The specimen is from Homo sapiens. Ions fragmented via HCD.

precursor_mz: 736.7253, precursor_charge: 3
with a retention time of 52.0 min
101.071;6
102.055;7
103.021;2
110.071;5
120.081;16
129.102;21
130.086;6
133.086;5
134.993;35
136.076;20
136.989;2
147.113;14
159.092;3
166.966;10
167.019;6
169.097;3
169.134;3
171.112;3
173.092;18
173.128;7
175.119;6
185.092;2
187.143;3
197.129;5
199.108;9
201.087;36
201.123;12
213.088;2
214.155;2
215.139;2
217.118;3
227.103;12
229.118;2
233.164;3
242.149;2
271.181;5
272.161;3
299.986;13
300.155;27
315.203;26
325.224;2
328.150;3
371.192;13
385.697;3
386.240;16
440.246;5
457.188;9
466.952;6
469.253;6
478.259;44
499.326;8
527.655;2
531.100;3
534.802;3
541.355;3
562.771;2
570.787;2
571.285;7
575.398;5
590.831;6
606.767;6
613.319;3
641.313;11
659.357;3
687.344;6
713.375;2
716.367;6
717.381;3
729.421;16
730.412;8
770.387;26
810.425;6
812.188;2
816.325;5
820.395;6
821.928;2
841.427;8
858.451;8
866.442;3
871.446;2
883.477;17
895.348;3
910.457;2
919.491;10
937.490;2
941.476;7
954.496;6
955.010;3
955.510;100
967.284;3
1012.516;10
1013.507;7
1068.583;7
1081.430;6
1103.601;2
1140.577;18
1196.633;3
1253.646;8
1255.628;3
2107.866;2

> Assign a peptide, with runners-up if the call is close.
1. AEVAPVKDMAQLPETEIAPAK (prob. 99%)

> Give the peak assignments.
{"101.071": "immonium Q", "102.055": "immonium E", "129.102": "y1-H2O", "130.086": "y1-NH3", "147.113": "y1", "169.097": "int(AP)", "169.134": "int(PV-CO)", "171.112": "int(VA)", "173.092": "a2", "197.129": "int(PV)", "199.108": "int(PE-CO)", "201.087": "b2", "201.123": "y2-NH3", "214.155": "int(QL-CO)", "227.103": "int(PE)", "229.118": "int(EV)", "242.149": "int(QL)", "272.161": "a3", "300.155": "b3", "315.203": "y3", "325.224": "int(PVK)", "328.150": "int(PET)", "371.192": "b4", "386.240": "y4", "469.253": "y9-H2O^2", "478.259": "y9^2", "499.326": "y5", "534.802": "y10^2", "570.787": "b11^2", "641.313": "int(PETEIA)", "729.421": "y7", "810.425": "b8", "841.427": "y8-NH3", "858.451": "y8", "919.491": "y17^2", "937.490": "y9-H2O", "941.476": "b9", "955.010": "y18^2", "955.510": "y9", "1012.516": "b10", "1068.583": "y10", "1140.577": "b11", "1253.646": "b12"}

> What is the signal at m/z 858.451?
The peak at m/z 858.451 comes from y8, that is, the last 8 residues (ETEIAPAK), charge 1+.

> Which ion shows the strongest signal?
Ion: y9. m/z: 955.510. Corresponds to the last 9 residues (PETEIAPAK), charge 1+.

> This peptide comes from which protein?
Microtubule-associated protein 4 (MAP4, P27816), residues 470 to 490.